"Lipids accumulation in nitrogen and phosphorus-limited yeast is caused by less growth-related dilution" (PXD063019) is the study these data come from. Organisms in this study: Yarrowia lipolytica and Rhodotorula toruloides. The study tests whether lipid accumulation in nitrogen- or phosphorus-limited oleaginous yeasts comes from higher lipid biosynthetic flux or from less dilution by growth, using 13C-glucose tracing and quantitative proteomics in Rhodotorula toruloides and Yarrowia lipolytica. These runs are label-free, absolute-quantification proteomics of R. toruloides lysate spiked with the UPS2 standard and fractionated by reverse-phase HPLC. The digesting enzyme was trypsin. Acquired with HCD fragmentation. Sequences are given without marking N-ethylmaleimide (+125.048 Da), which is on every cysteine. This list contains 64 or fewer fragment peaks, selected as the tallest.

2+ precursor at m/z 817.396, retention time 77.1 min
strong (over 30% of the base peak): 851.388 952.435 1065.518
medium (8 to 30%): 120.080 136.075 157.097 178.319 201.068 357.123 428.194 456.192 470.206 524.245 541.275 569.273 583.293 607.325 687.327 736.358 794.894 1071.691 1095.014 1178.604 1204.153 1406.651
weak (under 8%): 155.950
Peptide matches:
1. VGACLLTDEGEFVR, probability 0.99
Chemical formula: C71H112N18O24S; Theoretical neutral mass: 1632.7818 Da; Matched intensity: 76%; Bond coverage: 8 of 13; Species: Rhodotorula toruloides; Measured neutral mass: 1632.777 Da; Residues the ladder does not order: V1-G2, G10-R14
Annotated peaks: imm F at 120.080, b2 at 157.097, int GAC at 357.123, a4 at 428.194, b4 at 456.192, int GACL at 470.206, a5 at 541.275, b5 at 569.273, y5 at 607.325, y6 at 736.358, y7 at 851.388, y8 at 952.435, y9 at 1065.518, y10 at 1178.604, y11 at 1406.651